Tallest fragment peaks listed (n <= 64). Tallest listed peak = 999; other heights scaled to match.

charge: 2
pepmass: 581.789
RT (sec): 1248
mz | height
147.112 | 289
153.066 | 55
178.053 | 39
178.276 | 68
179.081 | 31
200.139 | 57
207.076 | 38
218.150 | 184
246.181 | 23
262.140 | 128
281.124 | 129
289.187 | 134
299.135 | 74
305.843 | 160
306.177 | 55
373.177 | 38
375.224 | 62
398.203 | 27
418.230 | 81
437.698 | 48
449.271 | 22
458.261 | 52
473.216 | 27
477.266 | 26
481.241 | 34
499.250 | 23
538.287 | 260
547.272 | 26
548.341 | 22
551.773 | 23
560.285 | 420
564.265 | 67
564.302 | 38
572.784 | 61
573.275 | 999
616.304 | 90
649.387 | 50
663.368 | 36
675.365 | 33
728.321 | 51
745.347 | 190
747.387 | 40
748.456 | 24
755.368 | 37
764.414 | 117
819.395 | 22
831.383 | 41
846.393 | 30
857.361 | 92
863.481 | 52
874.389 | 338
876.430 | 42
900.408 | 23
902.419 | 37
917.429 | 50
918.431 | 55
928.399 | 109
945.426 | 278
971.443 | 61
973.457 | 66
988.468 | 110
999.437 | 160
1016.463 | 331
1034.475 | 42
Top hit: (carb)-SRESLEEAAK (probable, 85%) or another sequence or form (unlikely, 15%)
Modified residues: carbamylation on the N-terminus | Monoisotopic mass: 1161.5626 Da | Bonds covered: 7 of 9 | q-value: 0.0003
Assignments: {"y1": 147.112, "y2-H2O": 200.139, "y2": 218.150, "y3": 289.187, "b6(2+)": 373.177, "y4": 418.230, "b7(2+)": 437.698, "b8(2+)": 473.216, "y5": 547.272, "precursor-H2O(2+)": 572.784, "precursor-NH3(2+)": 573.275, "b5": 616.304, "b6-NH3": 728.321, "b6": 745.347, "y7": 747.387, "a7": 846.393, "b7-NH3": 857.361, "b7": 874.389, "y8": 876.430, "a8": 917.429, "a8+i": 918.431, "b8-NH3": 928.399, "b8": 945.426, "a9": 988.468, "b9-NH3": 999.437, "b9": 1016.463}

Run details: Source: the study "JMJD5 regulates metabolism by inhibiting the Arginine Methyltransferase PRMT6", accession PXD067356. The study's record names Homo sapiens and Mus musculus. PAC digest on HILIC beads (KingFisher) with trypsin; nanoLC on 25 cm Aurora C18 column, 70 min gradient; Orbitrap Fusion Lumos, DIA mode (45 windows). Experimental condition: genotype: JMJD5 catalytically dead mutant. enzyme=trypsin. MS instrument: Orbitrap Fusion Lumos | fragmentation: HCD.